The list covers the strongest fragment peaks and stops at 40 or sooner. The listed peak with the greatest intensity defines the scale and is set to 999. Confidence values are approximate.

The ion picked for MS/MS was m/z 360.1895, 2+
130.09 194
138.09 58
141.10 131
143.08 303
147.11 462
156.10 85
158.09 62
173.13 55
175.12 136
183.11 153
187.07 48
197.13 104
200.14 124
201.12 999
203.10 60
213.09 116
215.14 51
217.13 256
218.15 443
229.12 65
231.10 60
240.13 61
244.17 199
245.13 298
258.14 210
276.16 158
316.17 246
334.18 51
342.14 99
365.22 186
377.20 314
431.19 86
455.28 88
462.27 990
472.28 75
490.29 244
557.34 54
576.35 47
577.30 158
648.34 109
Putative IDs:
  AADPFAK	very high, 99%
Mods: none; Calculated mass: 718.3650 Da; From protein: Small ribosomal subunit protein eS1 (KK1_007692, A0A151U6P5); Observed mass: 718.364 Da
Assigned peaks:
- 130.09: y_1-NH3
- 143.08: b_2
- 147.11: y_1
- 187.07: int. AD
- 200.14: y_2-H2O
- 201.12: y_2-NH3
- 213.09: int. DP
- 217.13: int. PF-CO
- 218.15: y_2
- 245.13: int. PF
- 316.17: int. PFA
- 365.22: y_3
- 431.19: int. ADPF
- 462.27: y_4
- 577.30: y_5
- 648.34: y_6

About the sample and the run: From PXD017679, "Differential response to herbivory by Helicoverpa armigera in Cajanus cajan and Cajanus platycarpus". Source organism: Cajanus cajan. Recorded for this sample: material: leaf. Protein cleavage by trypsin. The data come from Q Exactive HF.